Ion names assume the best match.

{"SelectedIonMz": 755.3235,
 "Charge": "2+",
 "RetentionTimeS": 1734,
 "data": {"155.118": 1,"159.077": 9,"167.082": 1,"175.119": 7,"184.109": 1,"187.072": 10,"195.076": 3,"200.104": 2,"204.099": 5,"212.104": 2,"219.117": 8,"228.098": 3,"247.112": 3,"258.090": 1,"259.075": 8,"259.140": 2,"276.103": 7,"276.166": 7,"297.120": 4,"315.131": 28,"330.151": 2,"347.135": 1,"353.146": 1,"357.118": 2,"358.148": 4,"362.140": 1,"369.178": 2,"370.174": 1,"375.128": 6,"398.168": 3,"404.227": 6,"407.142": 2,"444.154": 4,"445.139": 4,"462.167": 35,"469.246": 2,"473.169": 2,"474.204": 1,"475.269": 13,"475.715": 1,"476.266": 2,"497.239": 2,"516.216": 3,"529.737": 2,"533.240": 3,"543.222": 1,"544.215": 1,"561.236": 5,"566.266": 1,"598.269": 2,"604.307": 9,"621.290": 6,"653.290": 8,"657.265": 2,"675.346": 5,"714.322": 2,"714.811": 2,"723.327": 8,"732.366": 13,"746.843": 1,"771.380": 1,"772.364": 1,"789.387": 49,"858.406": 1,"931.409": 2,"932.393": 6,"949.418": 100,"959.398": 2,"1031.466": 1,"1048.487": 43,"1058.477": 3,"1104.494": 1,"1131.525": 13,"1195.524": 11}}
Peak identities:
* 159.08 = a2+
* 175.12 = y1+
* 187.07 = b2+
* 200.10 = int(AQ)
* 219.12 = int(M(+15.99)V-CO)
* 247.11 = int(M(+15.99)V)
* 259.14 = y2-NH3+
* 276.10 = int(QM(+15.99))
* 276.17 = y2+
* 297.12 = b3-H2O+
* 315.13 = b3+
* 398.17 = b4-CH4SO+
* 404.23 = y3+
* 407.14 = int(M(+15.99)VC(+57.02))
* 444.15 = b4-H2O+
* 445.14 = b4-NH3+
* 462.17 = b4+
* 475.27 = y4+
* 497.24 = b5-CH4SO+
* 533.24 = a5+
* 543.22 = b5-H2O+
* 561.24 = b5+
* 566.27 = y11-CH4SO++
* 598.27 = y11++
* 604.31 = y5+
* 653.29 = y12-H2O++
* 657.27 = b6-CH4SO+
* 675.35 = y6+
* 723.33 = precursor-CH4SO++
* 732.37 = y7+
* 771.38 = y8-H2O+
* 772.36 = y8-NH3+
* 789.39 = y8+
* 931.41 = y9-H2O+
* 932.39 = y9-NH3+
* 949.42 = y9+
* 1031.47 = y10-NH3+
* 1048.49 = y10+
* 1131.53 = y11-CH4SO+
* 1195.52 = y11+
Peptide candidates: {"DAQM(+15.99)VC(+57.02)GGAEAQTR": "99%"}
Modified residues: oxidation on M4 and carbamidomethylation on C6
Molecular formula: C57H96N20O24S2
Cleavages seen: 12 of 13
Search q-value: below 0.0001
Organism: Bombyx mori
Precursor neutral mass: 1508.632 Da
Order not fixed by the main ion series: D1-A2

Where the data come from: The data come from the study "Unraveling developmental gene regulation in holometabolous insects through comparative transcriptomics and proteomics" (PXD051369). The sample originates from Bombyx mori. Recorded for this sample: material: whole animal; time: pupa, day 3 post-pupation; stage: pupa. Protease for the digest: trypsin. Fragmentation: HCD; instrument: Orbitrap Exploris 480.